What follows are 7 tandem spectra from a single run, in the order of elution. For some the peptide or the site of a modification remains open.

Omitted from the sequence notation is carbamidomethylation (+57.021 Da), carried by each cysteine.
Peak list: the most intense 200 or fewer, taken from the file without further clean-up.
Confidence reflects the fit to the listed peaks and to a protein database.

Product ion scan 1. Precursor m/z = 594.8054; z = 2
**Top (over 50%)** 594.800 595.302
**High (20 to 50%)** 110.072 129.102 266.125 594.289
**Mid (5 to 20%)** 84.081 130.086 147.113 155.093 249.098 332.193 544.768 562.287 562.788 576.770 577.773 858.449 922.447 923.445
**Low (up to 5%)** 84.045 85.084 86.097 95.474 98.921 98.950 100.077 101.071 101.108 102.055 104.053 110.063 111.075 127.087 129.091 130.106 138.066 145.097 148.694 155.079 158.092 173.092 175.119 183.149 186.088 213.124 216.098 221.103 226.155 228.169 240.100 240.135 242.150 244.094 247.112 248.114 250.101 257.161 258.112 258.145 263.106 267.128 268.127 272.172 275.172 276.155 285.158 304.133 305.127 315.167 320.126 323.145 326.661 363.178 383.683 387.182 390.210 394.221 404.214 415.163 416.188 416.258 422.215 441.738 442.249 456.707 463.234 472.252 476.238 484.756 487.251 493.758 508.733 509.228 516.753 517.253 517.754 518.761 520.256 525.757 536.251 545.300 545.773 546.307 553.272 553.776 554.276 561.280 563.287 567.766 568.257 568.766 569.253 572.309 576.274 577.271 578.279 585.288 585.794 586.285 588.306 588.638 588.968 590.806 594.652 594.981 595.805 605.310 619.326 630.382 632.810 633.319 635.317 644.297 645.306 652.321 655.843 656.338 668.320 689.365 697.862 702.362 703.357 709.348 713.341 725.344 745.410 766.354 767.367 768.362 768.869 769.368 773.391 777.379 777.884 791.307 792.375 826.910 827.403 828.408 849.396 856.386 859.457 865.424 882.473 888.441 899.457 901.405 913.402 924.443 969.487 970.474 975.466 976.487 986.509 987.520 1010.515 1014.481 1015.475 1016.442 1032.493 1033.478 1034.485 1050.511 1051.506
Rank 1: not identified
Measured neutral mass: 1187.596 Da

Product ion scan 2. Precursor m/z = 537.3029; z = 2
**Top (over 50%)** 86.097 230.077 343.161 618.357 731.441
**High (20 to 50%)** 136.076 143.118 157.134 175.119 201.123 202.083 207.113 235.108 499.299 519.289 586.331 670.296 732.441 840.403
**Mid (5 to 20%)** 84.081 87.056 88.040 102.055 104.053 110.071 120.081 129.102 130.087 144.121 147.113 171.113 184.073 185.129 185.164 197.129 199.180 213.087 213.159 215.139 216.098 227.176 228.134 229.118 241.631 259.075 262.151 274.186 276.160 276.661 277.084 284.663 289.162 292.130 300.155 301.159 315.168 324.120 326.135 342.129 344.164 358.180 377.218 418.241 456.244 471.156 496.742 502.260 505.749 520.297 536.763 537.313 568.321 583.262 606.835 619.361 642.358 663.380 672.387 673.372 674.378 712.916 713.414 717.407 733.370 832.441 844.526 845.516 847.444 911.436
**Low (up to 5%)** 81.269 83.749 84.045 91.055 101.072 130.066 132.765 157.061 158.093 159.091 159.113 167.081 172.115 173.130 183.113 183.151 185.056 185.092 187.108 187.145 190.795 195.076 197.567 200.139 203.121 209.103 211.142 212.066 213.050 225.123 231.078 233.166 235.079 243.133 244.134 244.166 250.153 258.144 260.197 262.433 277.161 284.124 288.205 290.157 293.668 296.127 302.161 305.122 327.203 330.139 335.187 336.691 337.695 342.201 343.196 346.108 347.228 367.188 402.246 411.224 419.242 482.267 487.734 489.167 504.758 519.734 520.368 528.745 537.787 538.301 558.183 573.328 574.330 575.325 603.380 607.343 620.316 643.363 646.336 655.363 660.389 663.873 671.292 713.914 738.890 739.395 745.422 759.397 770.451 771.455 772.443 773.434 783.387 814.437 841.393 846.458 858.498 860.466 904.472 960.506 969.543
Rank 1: NDILVTGVSR
Reliability: probable, 95%
Modified residues: none
Monoisotopic mass: 1072.5877 Da
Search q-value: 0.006
Measured neutral mass: 1072.591 Da
Residues whose order the peaks leave open: N1-D2, G7-V8
Peak identities: 86.097 = imm(L/I), 87.056 = a1, 88.040 = imm(D), 158.093 = y1-NH3, 159.113 = int. VS-CO, 173.130 = int. VT-CO, 175.119 = y1, 183.113 = int. VT-H2O, 185.164 = int. LV-CO, 187.108 = int. VS, 199.180 = int. IL-CO, 201.123 = int. VT, 202.083 = a2, 212.066 = b2-H2O, 213.050 = b2-NH3, 213.159 = int. LV, 227.176 = int. IL, 229.118 = int. DI, 230.077 = b2, 231.078 = b2+i, 258.144 = int. VTG, 262.151 = y2, 315.168 = a3, 326.135 = b3-NH3, 342.201 = int. DIL, 343.161 = b3, 344.164 = b3+i, 418.241 = y4, 419.242 = y4+i, 456.244 = b4, 502.260 = y5-NH3, 519.289 = y5, 520.297 = y5+i, 618.357 = y6, 619.361 = y6+i, 731.441 = y7, 732.441 = y7+i, 844.526 = y8
Further peaks fit a co-eluting peptide: YAGLSTCFR [z=2] - 235.108 = b2, 292.130 = b3, 583.262 = y4, 670.296 = y5, 783.387 = y6, 840.403 = y7, 911.436 = y8

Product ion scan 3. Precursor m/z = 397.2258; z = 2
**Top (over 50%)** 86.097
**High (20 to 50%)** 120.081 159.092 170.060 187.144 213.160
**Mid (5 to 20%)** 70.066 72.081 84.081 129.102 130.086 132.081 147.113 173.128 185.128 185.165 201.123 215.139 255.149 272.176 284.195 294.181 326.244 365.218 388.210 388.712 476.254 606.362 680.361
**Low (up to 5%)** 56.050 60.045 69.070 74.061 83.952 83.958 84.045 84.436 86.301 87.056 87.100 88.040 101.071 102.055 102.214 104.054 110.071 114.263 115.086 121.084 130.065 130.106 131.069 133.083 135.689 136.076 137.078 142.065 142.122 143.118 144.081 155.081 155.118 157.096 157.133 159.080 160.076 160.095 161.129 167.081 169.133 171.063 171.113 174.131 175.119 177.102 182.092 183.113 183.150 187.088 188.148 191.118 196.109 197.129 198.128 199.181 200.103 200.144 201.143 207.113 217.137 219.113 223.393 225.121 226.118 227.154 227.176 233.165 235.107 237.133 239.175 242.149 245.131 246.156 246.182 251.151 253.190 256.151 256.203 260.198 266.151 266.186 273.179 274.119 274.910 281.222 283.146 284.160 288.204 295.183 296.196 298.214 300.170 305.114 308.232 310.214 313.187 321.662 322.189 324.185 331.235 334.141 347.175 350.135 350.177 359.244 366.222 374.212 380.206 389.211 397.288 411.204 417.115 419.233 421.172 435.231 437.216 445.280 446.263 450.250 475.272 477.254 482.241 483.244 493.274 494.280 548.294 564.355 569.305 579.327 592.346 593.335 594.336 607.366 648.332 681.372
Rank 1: ISFDAIK
Reliability: favoured, 80%
Measured neutral mass: 792.437 Da
Peak identities: 60.045 = imm(S), 84.081 = imm(K-NH3), 86.097 = imm(L/I), 87.100 = imm(L/I)+i, 88.040 = imm(D), 120.081 = imm(F), 121.084 = imm(F)+i, 129.102 = y1-H2O, 130.086 = y1-NH3, 130.106 = y1-H2O+i, 147.113 = y1, 173.128 = a2, 174.131 = a2+i, 183.113 = b2-H2O, 201.123 = b2, 260.198 = y2, 331.235 = y3, 334.141 = int. FDA, 350.135 = int. SFD, 421.172 = int. SFDA, 446.263 = y4, 593.335 = y5, 594.336 = y5+i, 680.361 = y6

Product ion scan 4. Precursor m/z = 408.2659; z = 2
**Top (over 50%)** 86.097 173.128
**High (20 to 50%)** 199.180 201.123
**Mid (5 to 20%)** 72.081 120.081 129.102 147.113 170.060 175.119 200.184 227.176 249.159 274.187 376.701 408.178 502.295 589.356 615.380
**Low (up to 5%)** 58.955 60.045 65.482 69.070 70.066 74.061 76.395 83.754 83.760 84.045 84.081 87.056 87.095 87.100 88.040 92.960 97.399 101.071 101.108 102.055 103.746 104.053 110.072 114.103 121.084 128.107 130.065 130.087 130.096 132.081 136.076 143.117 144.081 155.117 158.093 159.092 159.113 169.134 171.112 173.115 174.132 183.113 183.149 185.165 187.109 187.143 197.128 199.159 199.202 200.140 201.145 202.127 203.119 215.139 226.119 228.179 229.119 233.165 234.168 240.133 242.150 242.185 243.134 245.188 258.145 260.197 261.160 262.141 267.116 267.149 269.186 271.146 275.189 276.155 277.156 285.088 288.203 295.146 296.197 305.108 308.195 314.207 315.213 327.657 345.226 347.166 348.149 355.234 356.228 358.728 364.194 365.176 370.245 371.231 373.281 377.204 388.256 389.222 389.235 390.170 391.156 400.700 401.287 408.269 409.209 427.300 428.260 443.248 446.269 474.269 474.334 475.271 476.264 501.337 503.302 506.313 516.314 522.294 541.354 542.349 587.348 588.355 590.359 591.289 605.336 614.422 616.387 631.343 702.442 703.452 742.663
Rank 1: ILSIIEK
Reliability: favoured, 80%
Measured neutral mass: 814.517 Da
Peak identities: 60.045 = imm(S), 84.045 = imm(E-H2O), 84.081 = imm(K-NH3), 86.097 = imm(L/I), 87.100 = imm(L/I)+i, 101.108 = imm(K), 102.055 = imm(E), 129.102 = y1-H2O, 130.087 = y1-NH3, 147.113 = y1, 173.128 = int. LS-CO, 174.132 = int. LS-CO+i, 183.113 = int. LS-H2O, 199.180 = a2, 200.184 = a2+i, 201.123 = int. LS, 202.127 = int. LS+i, 215.139 = int. IE-CO, 227.176 = b2, 228.179 = b2+i, 243.134 = int. IE, 258.145 = y2-H2O, 276.155 = y2, 296.197 = b3-H2O, 314.207 = b3, 315.213 = b3+i, 371.231 = y3-H2O, 389.235 = y3, 443.248 = int. SIIE, 589.356 = y5, 590.359 = y5+i, 702.442 = y6

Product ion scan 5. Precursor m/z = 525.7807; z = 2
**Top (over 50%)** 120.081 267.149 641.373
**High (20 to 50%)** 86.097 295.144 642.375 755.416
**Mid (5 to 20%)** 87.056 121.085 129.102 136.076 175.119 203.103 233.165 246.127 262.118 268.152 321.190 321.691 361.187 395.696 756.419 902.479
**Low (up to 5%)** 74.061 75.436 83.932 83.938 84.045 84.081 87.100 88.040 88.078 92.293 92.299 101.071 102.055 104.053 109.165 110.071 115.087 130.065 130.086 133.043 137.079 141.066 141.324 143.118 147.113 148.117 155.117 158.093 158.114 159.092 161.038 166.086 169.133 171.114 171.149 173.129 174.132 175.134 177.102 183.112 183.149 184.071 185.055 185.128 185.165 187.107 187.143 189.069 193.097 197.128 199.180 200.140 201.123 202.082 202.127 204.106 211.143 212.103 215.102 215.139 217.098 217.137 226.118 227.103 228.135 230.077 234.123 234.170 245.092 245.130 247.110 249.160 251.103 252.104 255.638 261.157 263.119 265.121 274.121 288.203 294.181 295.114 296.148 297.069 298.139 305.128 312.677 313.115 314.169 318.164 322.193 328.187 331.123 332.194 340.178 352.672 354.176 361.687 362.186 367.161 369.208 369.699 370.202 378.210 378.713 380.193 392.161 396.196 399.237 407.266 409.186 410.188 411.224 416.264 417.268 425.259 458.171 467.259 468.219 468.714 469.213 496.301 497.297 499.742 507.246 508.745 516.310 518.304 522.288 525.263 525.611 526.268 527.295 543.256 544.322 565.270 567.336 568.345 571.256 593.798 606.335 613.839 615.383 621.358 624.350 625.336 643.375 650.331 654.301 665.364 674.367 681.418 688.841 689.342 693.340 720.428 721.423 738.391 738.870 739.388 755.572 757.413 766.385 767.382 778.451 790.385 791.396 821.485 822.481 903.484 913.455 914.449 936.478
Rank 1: none found
Measured neutral mass: 1049.547 Da

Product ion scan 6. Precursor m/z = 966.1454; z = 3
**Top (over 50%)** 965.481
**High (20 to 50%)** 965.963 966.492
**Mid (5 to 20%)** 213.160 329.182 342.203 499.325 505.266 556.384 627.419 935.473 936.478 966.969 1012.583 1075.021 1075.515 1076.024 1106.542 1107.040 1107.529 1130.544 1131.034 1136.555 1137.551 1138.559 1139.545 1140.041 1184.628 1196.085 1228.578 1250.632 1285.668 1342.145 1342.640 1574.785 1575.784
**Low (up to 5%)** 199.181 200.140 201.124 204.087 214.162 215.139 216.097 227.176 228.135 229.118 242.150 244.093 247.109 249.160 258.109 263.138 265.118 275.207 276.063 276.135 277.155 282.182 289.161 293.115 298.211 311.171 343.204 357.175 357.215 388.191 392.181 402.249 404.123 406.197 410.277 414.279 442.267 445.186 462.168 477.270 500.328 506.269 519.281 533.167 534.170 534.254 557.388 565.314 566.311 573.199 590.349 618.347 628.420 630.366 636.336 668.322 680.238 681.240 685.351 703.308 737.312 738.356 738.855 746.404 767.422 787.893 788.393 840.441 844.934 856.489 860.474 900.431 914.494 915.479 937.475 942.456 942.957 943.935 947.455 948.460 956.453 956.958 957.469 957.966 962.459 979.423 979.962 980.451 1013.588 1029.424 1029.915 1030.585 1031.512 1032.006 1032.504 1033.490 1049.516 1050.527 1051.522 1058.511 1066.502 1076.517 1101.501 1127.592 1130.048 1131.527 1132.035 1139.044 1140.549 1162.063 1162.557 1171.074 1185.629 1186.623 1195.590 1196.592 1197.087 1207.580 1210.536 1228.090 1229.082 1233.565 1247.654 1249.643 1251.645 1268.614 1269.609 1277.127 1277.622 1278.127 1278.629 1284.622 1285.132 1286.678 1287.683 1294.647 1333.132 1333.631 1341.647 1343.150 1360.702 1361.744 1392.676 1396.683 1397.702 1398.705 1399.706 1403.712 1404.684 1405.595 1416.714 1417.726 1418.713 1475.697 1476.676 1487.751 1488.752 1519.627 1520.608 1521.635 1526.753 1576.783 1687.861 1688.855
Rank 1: ITNINEPGVCHADDLGYLFHMPLAAK
Reliability: probable, 90%
Modified residues: only the fixed ones
Monoisotopic mass: 2895.4048 Da
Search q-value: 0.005
Source protein: Carboxylesterase type B domain-containing protein (PSYICH_LOCUS13980, A0A9P0D7M9)
Residues: 448-473
Measured neutral mass: 2895.414 Da
Residues whose order the peaks leave open: I1-T2, N5-E6, P7-V9, C10-L15, G16-L18, P22-K26
Peak identities: 200.140 = y2-H2O, 201.124 = y2-NH3, 215.139 = b2, 311.171 = b3-H2O, 329.182 = b3, 442.267 = b4, 499.325 = y5, 500.328 = y5+i, 630.366 = y6, 668.322 = b6-NH3, 685.351 = b6, 767.422 = y7, 914.494 = y8, 979.962 = y17(2+), 1106.542 = y20(2+), 1107.040 = y20(2+)+i, 1162.063 = y21-H2O(2+), 1162.557 = y21-H2O(2+)+i, 1228.090 = y22(2+), 1247.654 = y11, 1284.622 = y23(2+), 1285.132 = y23(2+)+i, 1333.132 = y24-NH3(2+), 1333.631 = y24-NH3(2+)+i, 1341.647 = y24(2+), 1342.145 = y24(2+)+i, 1342.640 = y24(2+)+2i, 1343.150 = y24(2+)+3i

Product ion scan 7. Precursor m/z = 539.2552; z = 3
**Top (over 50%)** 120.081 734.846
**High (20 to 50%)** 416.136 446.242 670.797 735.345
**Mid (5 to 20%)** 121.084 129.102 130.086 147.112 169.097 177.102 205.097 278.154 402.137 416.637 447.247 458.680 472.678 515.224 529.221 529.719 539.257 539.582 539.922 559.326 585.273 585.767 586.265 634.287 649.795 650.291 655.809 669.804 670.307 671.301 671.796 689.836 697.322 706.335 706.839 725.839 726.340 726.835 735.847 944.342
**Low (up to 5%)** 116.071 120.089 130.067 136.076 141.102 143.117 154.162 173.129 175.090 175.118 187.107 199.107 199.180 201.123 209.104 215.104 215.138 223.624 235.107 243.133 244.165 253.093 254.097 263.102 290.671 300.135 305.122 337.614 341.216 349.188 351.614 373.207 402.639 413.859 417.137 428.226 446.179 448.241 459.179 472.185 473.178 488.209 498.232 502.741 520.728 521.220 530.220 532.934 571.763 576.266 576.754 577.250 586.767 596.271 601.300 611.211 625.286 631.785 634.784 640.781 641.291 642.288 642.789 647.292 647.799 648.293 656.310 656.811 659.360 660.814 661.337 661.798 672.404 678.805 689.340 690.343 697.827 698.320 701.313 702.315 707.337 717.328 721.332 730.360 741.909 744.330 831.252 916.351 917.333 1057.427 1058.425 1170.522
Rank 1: no confident match
Measured neutral mass: 1614.744 Da

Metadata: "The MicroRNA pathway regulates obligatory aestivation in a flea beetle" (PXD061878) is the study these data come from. Sample: Psylliodes chrysocephalus. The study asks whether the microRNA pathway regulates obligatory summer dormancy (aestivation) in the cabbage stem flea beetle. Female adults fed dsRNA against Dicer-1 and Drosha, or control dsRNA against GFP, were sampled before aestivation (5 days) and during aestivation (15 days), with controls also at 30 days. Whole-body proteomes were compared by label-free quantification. Experimental condition: material: whole body, adult females (pool of 4). Proteolytic enzyme: trypsin. Instrument: Q Exactive, HCD.